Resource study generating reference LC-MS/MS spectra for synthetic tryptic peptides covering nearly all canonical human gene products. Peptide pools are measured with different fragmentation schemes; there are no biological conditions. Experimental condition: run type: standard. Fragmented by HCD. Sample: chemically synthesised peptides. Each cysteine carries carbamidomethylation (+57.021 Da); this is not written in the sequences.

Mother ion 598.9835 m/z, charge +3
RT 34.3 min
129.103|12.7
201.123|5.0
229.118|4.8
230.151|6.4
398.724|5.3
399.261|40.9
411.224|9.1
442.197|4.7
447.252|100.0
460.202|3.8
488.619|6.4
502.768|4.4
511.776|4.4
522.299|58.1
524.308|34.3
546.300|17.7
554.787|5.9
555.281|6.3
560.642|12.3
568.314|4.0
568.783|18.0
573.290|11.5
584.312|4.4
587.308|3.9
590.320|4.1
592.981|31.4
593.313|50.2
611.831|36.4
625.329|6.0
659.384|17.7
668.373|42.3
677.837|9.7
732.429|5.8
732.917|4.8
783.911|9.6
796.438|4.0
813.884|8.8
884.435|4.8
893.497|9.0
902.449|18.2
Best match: DDTKISIEPHINIGSR [very high]
Monoisotopic mass: 1793.9272 Da
Precursor error: +0.8 ppm
Bond coverage: 11 of 15
Measured neutral mass: 1793.929 Da
Peak assignments:
546.300 y5
659.384 y6 +I
796.438 y7 +H
398.724 y7++
893.497 y8 +P
447.252 y8++
511.776 y9++ +E
568.314 y10++ +I
611.831 y11++ +S
668.373 y12++ +I
732.429 y13++ +K
488.619 y13+++
522.299 y14+++ +T
560.642 y15+++ +D
460.202 b4
573.290 b5 +I
902.449 b8 +SIE
568.783 b10++ +PH
625.329 b11++ +I
502.768 y9-H2O++
442.197 b4-H2O
555.281 b5-H2O
884.435 b8-H2O
592.981 prec-H2O+++
593.313 prec-NH3+++
201.123 internal IS
230.151 internal TK